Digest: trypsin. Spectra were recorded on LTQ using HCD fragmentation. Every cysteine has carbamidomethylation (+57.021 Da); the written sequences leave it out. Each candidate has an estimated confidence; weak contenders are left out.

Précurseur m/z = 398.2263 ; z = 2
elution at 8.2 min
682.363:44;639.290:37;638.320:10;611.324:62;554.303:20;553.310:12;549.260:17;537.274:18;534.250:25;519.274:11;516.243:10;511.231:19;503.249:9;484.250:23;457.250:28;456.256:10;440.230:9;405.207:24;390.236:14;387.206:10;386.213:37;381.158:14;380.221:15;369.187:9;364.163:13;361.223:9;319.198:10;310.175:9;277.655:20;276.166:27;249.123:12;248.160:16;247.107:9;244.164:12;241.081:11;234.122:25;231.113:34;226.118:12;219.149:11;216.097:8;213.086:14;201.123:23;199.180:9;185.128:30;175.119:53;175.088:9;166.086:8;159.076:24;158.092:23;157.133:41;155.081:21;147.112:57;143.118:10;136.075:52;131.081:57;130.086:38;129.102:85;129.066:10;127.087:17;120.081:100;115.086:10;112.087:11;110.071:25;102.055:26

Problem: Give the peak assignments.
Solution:
m/z 611.324: y6
m/z 175.119: y1
m/z 682.363: y7
m/z 157.133: a2
m/z 386.213: y3
m/z 185.128: b2
m/z 457.250: y4
m/z 158.092: y1-NH3
m/z 277.655: y5++
m/z 554.303: y5
m/z 537.274: y5-NH3
m/z 226.118: int. AGP
m/z 112.087: immonium R-NH3
m/z 369.187: y3-NH3

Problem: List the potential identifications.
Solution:
  IAGPAPNR (prob. 0.99)

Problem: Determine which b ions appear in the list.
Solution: b2.